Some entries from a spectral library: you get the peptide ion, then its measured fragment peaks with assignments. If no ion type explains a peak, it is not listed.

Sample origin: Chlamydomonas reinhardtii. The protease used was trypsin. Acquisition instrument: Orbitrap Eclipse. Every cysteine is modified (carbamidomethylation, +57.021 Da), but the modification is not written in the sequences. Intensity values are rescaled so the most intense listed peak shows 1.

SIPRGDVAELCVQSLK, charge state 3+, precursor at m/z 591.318
BEGIN PEAKS
173.092;0.084 "internal-AE-CO"
173.128;0.877 "a(2)"
201.087;0.112 "internal-AE"
201.123;0.124 "b(2)"
315.166;0.197 "internal-VQS"
347.228;0.202 "y(3)"
367.697;0.098 "y(6)^2+"
475.288;0.216 "y(4)"
574.356;0.350 "y(5)"
596.315;0.142 "internal-PRGDVA"
626.327;0.117 "b(6)"
725.393;0.194 "b(7)"
734.386;0.895 "y(6)"
777.409;0.244 "y(14)-H2O^2+"
786.414;0.860 "y(14)^2+"
786.916;1.000 "y(14)^2+ isotope"
796.431;0.338 "b(8)"
847.470;0.369 "y(7)"
907.469;0.109 "b(9)-H2O"
925.474;0.783 "b(9)"
976.512;0.133 "y(8)"
1038.557;0.208 "b(10)"
END PEAKS
Chance of being right: 0.99

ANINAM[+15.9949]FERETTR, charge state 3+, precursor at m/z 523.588
BEGIN PEAKS
169.061;0.139 "b(2)-NH3"
186.087;0.426 "b(2)"
200.139;0.053 "internal-NI-CO"
228.134;0.037 "internal-NI"
299.171;0.075 "b(3)"
331.683;0.045 "y(5)^2+"
396.188;0.050 "b(4)-NH3"
461.894;0.057 "y(11)^3+"
469.738;0.076 "y(7)^2+"
499.908;0.045 "y(12)^3+"
517.913;0.129 "precursor-NH3^3+"
543.256;0.128 "y(8)^2+"
546.775;0.153 "y(9)-CH4SO^2+"
578.774;0.431 "y(9)^2+"
603.796;0.358 "y(10)-CH4SO^2+"
627.282;0.087 "y(10)-NH3^2+"
635.795;1.000 "y(10)^2+"
660.338;0.274 "y(11)-CH4SO^2+"
692.337;0.805 "y(11)^2+"
717.359;0.048 "y(12)-CH4SO^2+"
740.845;0.037 "y(12)-NH3^2+"
749.358;0.095 "y(12)^2+"
END PEAKS
Chance of being right: 0.99